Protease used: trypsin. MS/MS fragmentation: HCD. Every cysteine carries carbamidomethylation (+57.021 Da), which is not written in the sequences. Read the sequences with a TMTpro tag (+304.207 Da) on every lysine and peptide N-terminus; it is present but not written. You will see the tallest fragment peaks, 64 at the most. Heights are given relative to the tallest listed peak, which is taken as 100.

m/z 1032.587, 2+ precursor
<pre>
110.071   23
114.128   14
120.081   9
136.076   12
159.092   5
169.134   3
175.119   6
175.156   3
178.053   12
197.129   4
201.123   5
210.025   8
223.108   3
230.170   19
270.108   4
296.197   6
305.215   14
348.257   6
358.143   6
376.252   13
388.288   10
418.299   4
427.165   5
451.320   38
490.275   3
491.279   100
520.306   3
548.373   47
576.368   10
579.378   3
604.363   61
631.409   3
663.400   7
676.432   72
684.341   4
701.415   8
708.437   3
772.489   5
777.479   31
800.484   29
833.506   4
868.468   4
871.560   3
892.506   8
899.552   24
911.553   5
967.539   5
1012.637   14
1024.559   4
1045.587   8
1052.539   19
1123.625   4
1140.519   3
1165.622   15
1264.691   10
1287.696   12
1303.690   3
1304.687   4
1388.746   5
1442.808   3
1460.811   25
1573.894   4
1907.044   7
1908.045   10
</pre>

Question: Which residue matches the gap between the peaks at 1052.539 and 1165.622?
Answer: Gap: 113.083 | Match: leucine or isoleucine (L/I) | Residue mass: 113.084

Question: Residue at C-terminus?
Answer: The residue is lysine (K).

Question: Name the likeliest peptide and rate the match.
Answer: {"ADIPVVICDTPQK": "99%"}

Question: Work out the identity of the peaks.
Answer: 169.134 (int PV-CO) | 197.129 (int PV) | 296.197 (int PVV) | 305.215 (tag ion) | 348.257 (a1) | 376.252 (b1) | 451.320 (y1) | 491.279 (b2) | 576.368 (a3) | 579.378 (y2) | 604.363 (b3) | 676.432 (y3) | 684.341 (int PVVICD) | 701.415 (b4) | 772.489 (a5) | 777.479 (y4) | 800.484 (b5) | 871.560 (a6) | 892.506 (y5) | 899.552 (b6) | 1012.637 (b7) | 1052.539 (y6) | 1165.622 (y7) | 1264.691 (y8) | 1287.696 (b9) | 1388.746 (b10) | 1442.808 (y10-H2O) | 1460.811 (y10) | 1573.894 (y11)

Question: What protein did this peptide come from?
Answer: Long-chain-fatty-acid--CoA ligase 5 (Acsl5, Q8JZR0, Mus musculus), residues 178 to 190.

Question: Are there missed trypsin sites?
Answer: No site was missed.